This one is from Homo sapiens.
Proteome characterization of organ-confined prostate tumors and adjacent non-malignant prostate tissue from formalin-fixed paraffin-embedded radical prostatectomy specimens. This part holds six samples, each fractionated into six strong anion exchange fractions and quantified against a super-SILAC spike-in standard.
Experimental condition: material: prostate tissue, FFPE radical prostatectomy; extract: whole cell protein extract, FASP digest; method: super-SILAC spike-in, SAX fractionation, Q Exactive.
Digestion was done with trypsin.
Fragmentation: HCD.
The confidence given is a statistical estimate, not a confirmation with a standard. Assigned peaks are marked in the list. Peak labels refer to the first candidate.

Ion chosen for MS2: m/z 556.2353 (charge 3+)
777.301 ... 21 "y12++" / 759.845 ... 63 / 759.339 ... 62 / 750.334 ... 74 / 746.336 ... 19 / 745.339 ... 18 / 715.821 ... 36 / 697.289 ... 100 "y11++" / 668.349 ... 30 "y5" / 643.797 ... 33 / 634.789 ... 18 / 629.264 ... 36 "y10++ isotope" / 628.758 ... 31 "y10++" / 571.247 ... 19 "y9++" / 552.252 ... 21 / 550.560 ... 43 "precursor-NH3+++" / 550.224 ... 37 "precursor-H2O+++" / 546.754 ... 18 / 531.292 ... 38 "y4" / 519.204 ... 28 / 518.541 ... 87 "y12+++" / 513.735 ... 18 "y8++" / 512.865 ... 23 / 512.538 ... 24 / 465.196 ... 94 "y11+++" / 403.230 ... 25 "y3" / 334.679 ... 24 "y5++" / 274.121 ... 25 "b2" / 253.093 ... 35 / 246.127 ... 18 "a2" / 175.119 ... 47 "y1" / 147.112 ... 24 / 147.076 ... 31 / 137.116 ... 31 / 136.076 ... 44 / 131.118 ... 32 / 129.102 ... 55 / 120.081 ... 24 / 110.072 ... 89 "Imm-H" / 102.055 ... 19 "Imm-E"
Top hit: LC(+57.02)HDN(+0.98)NEDHQLDR (0.90); LC(+57.02)HDNN(+0.98)EDHQLDR (0.05)
Chemical formula: C65H99N23O27S; Mass error: +2.4 ppm; Bonds covered: 9 of 12; Protein: RING finger and CHY zinc finger domain-containing protein 1 (RCHY1, Q96PM5); Residues: 42-54; Protein's organism: Homo sapiens; Precursor neutral mass: 1665.684 Da; Residues whose order the peaks leave open: N6-D8, L11-D12